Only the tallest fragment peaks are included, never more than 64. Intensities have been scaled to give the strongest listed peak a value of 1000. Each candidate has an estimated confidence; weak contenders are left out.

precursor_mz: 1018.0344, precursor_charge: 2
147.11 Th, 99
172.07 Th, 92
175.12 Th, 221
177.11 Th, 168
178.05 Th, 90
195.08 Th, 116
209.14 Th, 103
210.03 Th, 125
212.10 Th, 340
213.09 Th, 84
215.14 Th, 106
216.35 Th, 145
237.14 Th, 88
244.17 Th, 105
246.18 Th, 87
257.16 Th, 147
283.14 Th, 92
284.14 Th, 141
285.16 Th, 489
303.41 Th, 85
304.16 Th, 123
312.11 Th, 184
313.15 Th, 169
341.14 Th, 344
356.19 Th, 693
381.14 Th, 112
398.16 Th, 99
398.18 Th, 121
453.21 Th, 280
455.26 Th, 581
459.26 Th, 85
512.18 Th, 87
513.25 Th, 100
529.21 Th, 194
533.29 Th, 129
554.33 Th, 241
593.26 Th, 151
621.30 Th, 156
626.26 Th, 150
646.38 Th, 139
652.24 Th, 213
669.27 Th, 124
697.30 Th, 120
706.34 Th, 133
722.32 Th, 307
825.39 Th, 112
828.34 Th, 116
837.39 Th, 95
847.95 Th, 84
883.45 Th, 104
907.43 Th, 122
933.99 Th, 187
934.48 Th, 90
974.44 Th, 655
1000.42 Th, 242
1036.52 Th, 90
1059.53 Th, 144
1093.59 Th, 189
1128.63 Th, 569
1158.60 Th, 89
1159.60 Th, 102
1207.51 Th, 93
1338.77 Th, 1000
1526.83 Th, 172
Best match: PAPNEGMPLPANTVLTADVK [90%]
Chemical formula: C89H147N23O29S
Error: +4.3 ppm
Matched intensity: 28%
Bond coverage: 8 of 19
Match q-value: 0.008
Protein: Plastocyanin-like domain-containing protein (NITINOP_0723, A0A0S4KVS0)
Location: 814-833
Measured neutral mass: 2034.054 Da
Peptide ends: one end was not made by the enzyme
Annotation:
147.11 Th, 99 (y1)
172.07 Th, 92 (n/a)
175.12 Th, 221 (n/a)
177.11 Th, 168 (n/a)
178.05 Th, 90 (n/a)
195.08 Th, 116 (n/a)
209.14 Th, 103 (n/a)
210.03 Th, 125 (n/a)
212.10 Th, 340 (n/a)
213.09 Th, 84 (n/a)
215.14 Th, 106 (n/a)
216.35 Th, 145 (n/a)
237.14 Th, 88 (n/a)
244.17 Th, 105 (n/a)
246.18 Th, 87 (y2)
257.16 Th, 147 (n/a)
283.14 Th, 92 (int APN)
284.14 Th, 141 (n/a)
285.16 Th, 489 (n/a)
303.41 Th, 85 (n/a)
304.16 Th, 123 (n/a)
312.11 Th, 184 (n/a)
313.15 Th, 169 (n/a)
341.14 Th, 344 (int PNE)
356.19 Th, 693 (n/a)
381.14 Th, 112 (n/a)
398.16 Th, 99 (n/a)
398.18 Th, 121 (n/a)
453.21 Th, 280 (n/a)
455.26 Th, 581 (n/a)
459.26 Th, 85 (n/a)
512.18 Th, 87 (n/a)
513.25 Th, 100 (n/a)
529.21 Th, 194 (int PNEGM)
533.29 Th, 129 (y5)
554.33 Th, 241 (n/a)
593.26 Th, 151 (n/a)
621.30 Th, 156 (n/a)
626.26 Th, 150 (int PNEGMP)
646.38 Th, 139 (y6)
652.24 Th, 213 (n/a)
669.27 Th, 124 (n/a)
697.30 Th, 120 (b7)
706.34 Th, 133 (n/a)
722.32 Th, 307 (n/a)
825.39 Th, 112 (n/a)
828.34 Th, 116 (n/a)
837.39 Th, 95 (n/a)
847.95 Th, 84 (n/a)
883.45 Th, 104 (n/a)
907.43 Th, 122 (b9)
933.99 Th, 187 (y18++)
934.48 Th, 90 (n/a)
974.44 Th, 655 (n/a)
1000.42 Th, 242 (n/a)
1036.52 Th, 90 (n/a)
1059.53 Th, 144 (n/a)
1093.59 Th, 189 (n/a)
1128.63 Th, 569 (y11)
1158.60 Th, 89 (n/a)
1159.60 Th, 102 (n/a)
1207.51 Th, 93 (n/a)
1338.77 Th, 1000 (y13)
1526.83 Th, 172 (y15)

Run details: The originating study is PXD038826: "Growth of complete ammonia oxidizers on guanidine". In terms of species, the sample is from Candidatus Nitrospira inopinata. Proteomics of the comammox bacterium Nitrospira inopinata grown on guanidine or ammonium as sole substrate. The design compares protein expression between the two substrate treatments, with replicate cultures. The protease here was trypsin. The instrument was Q Exactive HF, and the fragmentation method was HCD.